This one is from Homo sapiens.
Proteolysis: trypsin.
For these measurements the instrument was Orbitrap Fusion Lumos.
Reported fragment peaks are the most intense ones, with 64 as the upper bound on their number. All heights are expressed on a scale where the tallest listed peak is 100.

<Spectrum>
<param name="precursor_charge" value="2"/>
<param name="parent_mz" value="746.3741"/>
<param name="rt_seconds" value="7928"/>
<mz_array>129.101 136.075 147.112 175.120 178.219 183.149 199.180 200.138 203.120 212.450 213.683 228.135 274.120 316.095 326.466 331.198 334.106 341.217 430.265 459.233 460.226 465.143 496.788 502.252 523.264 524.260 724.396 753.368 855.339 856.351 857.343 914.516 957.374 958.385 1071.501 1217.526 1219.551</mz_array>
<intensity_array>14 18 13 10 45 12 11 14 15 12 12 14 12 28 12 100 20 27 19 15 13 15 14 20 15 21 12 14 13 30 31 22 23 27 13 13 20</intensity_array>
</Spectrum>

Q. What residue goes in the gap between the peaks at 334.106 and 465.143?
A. The separation is 131.037, consistent with methionine (M) at residue mass 131.040.

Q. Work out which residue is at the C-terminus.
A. That is lysine (K).

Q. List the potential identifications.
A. DSMMIEELLVPSK
Conf.: confident, 99%
Competing matches: none

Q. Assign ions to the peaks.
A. 129.101 [y1-H2O] | 147.112 [y1] | 316.095 [b3-H2O] | 331.198 [y3] | 334.106 [b3] | 430.265 [y4] | 465.143 [b4] | 914.516 [y8]

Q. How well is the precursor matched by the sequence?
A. The mass error is -1.6 ppm, as the calculated m/z is 746.3753.

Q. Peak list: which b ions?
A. b3 and b4.

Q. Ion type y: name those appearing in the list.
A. y1, y3, y4 and y8.